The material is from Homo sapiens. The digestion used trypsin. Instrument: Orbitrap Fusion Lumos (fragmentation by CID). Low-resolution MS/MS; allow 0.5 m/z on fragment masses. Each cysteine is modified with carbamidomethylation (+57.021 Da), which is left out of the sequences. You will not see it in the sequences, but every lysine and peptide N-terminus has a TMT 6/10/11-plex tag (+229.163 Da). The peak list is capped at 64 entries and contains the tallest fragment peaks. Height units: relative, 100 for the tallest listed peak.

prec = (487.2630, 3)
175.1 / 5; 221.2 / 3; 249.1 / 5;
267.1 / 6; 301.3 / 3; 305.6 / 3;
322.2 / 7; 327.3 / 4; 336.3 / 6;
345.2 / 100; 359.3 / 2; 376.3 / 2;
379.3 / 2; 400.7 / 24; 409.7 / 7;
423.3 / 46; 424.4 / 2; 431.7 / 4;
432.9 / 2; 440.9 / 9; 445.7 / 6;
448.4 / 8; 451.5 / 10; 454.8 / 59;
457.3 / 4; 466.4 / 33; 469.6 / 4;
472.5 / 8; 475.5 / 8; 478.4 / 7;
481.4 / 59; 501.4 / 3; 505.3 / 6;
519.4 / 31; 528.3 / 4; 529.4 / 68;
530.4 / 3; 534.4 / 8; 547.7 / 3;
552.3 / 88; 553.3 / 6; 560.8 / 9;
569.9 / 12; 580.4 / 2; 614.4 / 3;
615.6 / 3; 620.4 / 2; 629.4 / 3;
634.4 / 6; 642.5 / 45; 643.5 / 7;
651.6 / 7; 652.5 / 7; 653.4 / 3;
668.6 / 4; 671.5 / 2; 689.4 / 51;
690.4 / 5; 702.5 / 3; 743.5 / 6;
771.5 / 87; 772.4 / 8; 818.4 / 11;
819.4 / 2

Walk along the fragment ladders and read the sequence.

Given a precursor m/z of 487.2630 and a charge of 3+, the neutral mass equals 1458.767 Da.

Here is the y series, read from the C-terminus and starting from water plus a proton (19.018):
y1 175.1: +156.1 = R
y2 322.2: +147.1 = F
y3 423.3: +101.1 = T
y4 552.3: +129.0 = E
y5 689.4: +137.1 = H
y6 818.4: +129.0 = E
Last y ion to MH+: 641.4 = residues left unassigned

Start at 1.007 (a proton) and follow the b series from the N-terminus:
b1 301.3: +300.3 = A with the terminal +229.16
b3 529.4: +228.1 = a gap consistent with D + L/I, or E + V, or M + P, or N + N
b4 642.5: +113.1 = L/I
b5 771.5: +129.0 = E

Result: A<gap 228.1>LEHETFR, incomplete where a mass is shown. Leu and Ile weigh the same, so both are written L.

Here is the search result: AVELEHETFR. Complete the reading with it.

VE accounts for the 228.1 gap (calc. 228.111).
Its calculated mass is 1458.767 Da, and the precursor gives 1458.767.

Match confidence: 99%
Identified fragments: y1 (175.1), y2 (322.2), y3 (423.3), y4 (552.3), y5 (689.4), y5 2+ (345.2), y6 (818.4), y6 2+ (409.7), y7 2+ (466.4), y9 2+ (580.4), b1 (301.3), b3 (529.4), b4 (642.5), b5 (771.5), b6 2+ (454.8), b7 2+ (519.4), b8 2+ (569.9), y4-H2O (534.4), y6-H2O 2+ (400.7), b8-H2O 2+ (560.8), a3 (501.4), p-H2O 3+ (481.4), y3 isotope (424.4), b3 isotope (530.4), y4 isotope (553.3), y5 isotope (690.4), b5 isotope (772.4), y6 isotope (819.4)